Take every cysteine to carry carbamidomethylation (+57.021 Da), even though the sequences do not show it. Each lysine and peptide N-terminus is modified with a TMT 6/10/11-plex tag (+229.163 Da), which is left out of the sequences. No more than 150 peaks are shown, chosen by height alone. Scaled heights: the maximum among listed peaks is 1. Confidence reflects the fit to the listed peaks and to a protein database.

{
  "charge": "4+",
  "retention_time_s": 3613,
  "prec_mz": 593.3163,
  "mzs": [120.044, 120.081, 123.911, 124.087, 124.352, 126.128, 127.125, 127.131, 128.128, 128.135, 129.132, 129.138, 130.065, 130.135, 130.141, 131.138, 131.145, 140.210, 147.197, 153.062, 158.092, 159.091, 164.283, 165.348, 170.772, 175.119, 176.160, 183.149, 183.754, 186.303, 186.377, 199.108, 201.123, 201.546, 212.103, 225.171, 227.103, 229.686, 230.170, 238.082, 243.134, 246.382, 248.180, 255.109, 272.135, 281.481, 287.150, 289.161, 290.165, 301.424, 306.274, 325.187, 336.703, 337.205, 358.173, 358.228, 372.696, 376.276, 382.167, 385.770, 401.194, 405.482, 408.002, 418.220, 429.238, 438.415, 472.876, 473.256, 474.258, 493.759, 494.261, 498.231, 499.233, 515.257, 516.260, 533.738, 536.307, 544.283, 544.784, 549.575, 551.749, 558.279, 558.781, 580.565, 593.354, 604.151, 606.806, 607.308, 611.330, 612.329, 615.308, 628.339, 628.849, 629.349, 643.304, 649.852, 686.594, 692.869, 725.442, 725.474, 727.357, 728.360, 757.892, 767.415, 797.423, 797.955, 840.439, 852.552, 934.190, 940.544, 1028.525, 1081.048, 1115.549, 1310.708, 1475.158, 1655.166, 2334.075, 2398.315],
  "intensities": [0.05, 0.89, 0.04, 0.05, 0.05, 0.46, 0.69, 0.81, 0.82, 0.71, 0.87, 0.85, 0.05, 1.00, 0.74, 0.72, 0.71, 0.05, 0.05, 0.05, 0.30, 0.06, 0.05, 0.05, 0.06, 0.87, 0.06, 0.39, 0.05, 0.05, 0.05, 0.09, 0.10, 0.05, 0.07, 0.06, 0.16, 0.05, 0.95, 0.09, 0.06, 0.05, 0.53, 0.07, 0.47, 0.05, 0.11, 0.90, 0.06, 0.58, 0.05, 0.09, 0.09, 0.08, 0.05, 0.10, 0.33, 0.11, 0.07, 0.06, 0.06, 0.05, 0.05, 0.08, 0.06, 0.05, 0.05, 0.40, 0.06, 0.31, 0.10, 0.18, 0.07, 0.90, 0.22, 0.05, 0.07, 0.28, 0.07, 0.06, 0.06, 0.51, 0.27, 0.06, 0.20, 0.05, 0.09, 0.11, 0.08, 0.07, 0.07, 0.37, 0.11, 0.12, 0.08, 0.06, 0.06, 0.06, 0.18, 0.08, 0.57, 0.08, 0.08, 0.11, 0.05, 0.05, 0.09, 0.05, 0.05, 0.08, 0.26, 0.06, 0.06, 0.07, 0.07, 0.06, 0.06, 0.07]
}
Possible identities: {"QDRDLEEPINFRLPENR": "99%"}
PTMs: only the fixed ones | Precursor mass error: +3.0 ppm | Protein match: Interleukin-1 receptor accessory protein (Il1rap, Q61730) | Residues: 75-91 | Species: Mus musculus
Ion assignments:
  120.081 imm(F)
  126.128 reporter ion
  127.125 reporter ion
  127.131 reporter ion
  128.128 reporter ion
  128.135 reporter ion
  129.132 reporter ion
  129.138 reporter ion
  130.135 reporter ion
  130.141 reporter ion
  131.138 reporter ion
  131.145 reporter ion
  158.092 y1-NH3
  175.119 y1
  199.108 EP-CO internal
  227.103 EP internal
  230.170 cleaved tag
  243.134 LE internal
  272.135 y2-NH3
  289.161 y2
  290.165 y2 13C
  325.187 PIN internal
  358.228 b1
  372.696 b4++
  418.220 NFR internal
  429.238 b5++
  473.256 b2
  474.258 b2 13C
  493.759 b6++
  494.261 b6++ 13C
  498.231 y4-NH3
  499.233 y4-NH3 13C
  515.257 y4
  516.260 y4 13C
  558.279 b7++
  558.781 b7++ 13C
  606.806 b8++
  607.308 b8++ 13C
  628.339 y5
  692.869 y11++
  727.357 b4-NH3
  728.360 b4-NH3 13C
  767.415 y6-NH3
  840.439 b5-NH3
  1028.525 y8-NH3
  1115.549 b7

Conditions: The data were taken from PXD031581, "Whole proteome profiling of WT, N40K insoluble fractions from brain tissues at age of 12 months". Organism: Mus musculus. Sample details: run type: fraction series; material: hippocampus; time: 12 months of age; extract: RIPA-insoluble fraction (8 M urea, 2% SDS); tmt mix: wild type and N40K transgenic; fraction: 29. Proteins were proteolysed with trypsin. Spectra from Q Exactive HF, fragmentation method HCD.